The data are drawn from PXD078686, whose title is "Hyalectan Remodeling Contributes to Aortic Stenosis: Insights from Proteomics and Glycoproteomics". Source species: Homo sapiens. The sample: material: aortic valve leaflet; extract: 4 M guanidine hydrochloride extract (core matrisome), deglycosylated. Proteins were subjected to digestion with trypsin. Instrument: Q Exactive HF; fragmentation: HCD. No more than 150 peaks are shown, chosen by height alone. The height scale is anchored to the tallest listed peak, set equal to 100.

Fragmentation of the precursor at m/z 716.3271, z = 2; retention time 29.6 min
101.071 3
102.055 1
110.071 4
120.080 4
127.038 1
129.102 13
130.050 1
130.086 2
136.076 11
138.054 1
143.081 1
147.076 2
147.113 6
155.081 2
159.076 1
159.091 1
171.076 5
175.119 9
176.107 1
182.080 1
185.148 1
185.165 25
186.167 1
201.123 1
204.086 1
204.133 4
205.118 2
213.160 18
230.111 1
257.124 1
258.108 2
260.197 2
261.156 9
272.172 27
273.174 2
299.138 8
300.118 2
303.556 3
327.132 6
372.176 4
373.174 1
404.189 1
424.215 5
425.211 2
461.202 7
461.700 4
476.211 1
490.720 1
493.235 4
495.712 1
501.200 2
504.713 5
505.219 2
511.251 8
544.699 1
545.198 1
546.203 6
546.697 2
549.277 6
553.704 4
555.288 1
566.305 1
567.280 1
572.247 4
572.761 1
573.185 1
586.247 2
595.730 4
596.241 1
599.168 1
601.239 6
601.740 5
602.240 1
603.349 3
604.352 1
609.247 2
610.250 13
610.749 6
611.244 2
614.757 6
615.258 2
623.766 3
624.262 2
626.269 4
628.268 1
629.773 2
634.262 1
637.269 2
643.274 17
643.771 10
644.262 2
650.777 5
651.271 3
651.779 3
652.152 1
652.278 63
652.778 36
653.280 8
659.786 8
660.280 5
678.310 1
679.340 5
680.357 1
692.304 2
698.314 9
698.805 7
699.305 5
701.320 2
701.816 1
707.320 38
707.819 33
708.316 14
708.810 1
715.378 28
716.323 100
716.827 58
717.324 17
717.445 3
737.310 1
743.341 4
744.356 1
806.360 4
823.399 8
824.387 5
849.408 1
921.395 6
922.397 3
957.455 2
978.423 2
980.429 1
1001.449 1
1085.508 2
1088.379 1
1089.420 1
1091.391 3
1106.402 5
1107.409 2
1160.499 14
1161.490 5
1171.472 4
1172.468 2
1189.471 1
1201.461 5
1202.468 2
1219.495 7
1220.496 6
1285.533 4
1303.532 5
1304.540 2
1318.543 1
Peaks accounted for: [(716.323, "precursor(2+)"), (716.827, "precursor(2+) isotope"), (707.320, "precursor-18(2+)"), (707.819, "precursor-18(2+) isotope"), (185.165, "a(2)"), (213.160, "b(2)"), (717.324, "precursor(2+) 2nd isotope"), (708.316, "precursor-18(2+) 2nd isotope"), (610.250, "y(11)(2+)"), (129.102, "y(1)-18"), (136.076, "immonium Y"), (261.156, "y(3)"), (511.251, "y(5)"), (659.786, "y(12)(2+)"), (1219.495, "y(11)"), (601.239, "y(11)-18(2+)"), (1220.496, "y(11) isotope"), (921.395, "b(8)"), (610.749, "y(11)(2+) isotope"), (147.113, "y(1)"), (601.740, "y(11)-18(2+) isotope"), (1201.461, "y(11)-18"), (1106.402, "y(10)"), (650.777, "y(12)-18(2+)"), (424.215, "y(4)"), (626.269, "y(6)"), (553.704, "y(10)(2+)"), (1285.533, "b(12)"), (204.133, "y(2)"), (806.360, "b(7)"), (493.235, "y(5)-18"), (1171.472, "b(10)"), (101.071, "immonium Q"), (922.397, "b(8) isotope"), (1107.409, "y(10) isotope"), (1202.468, "y(11)-18 isotope"), (1172.468, "b(10) isotope"), (130.086, "y(1)-17"), (609.247, "y(6)-17"), (186.167, "a(2) isotope"), (1088.379, "y(10)-18"), (1318.543, "y(12)"), (602.240, "y(11)-18(2+) 2nd isotope"), (544.699, "y(10)-18(2+)"), (737.310, "y(7)-17"), (678.310, "b(6)"), (545.198, "y(10)-18(2+) isotope")]
Proposed peptides:
1) IVLGQEQDSYGGK with a calcium ion in place of two protons (+37.947 Da); the site is not settled (confidence 90%)
Protein: Serum amyloid P-component (APCS, P02743); Taxon: Homo sapiens